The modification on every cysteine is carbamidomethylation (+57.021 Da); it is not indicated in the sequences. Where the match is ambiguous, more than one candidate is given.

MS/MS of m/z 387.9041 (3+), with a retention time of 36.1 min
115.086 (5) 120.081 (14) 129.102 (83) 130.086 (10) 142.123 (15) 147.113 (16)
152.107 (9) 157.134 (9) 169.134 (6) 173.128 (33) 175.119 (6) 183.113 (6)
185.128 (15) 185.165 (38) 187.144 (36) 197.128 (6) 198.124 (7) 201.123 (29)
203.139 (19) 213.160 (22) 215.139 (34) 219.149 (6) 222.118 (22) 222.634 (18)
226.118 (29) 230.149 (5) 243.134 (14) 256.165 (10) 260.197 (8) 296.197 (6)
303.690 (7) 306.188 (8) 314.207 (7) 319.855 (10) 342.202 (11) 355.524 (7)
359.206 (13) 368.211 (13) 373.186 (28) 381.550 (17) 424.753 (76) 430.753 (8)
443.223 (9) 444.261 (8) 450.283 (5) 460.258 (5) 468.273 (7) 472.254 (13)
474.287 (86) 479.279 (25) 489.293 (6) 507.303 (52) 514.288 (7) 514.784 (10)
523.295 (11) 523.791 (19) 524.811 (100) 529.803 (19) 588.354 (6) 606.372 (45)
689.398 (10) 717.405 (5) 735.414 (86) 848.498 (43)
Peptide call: LTVIEVGFRK
Chance of being right: 0.99
Modified residues: none
Chemical formula: C54H92N14O14
Monoisotopic mass: 1160.6917 Da
Error: -1.1 ppm
Measured neutral mass: 1160.690 Da
Residues the ladder does not order: F8-R9
Labelled peaks: 120.081 is imm(F); 129.102 is y1-H2O; 130.086 is y1-NH3; 147.113 is y1; 173.128 is int(TV-CO); 183.113 is int(TV-H2O); 185.165 is int(VI-CO); 187.144 is a2; 197.128 is b2-H2O; 201.123 is int(TV); 213.160 is int(VI); 215.139 is b2; 243.134 is int(IE); 296.197 is b3-H2O; 303.690 is y5^2; 314.207 is b3; 342.202 is int(VIE); 359.206 is y6-H2O^2; 368.211 is y6^2; 424.753 is y7^2; 450.283 is y3; 474.287 is y8^2; 489.293 is y4-H2O; 507.303 is y4; 524.811 is y9^2; 606.372 is y5; 717.405 is y6-H2O; 735.414 is y6; 848.498 is y7

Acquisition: The sample: run type: standard. The fragmentation method was HCD. These are synthetic peptides, not a digest.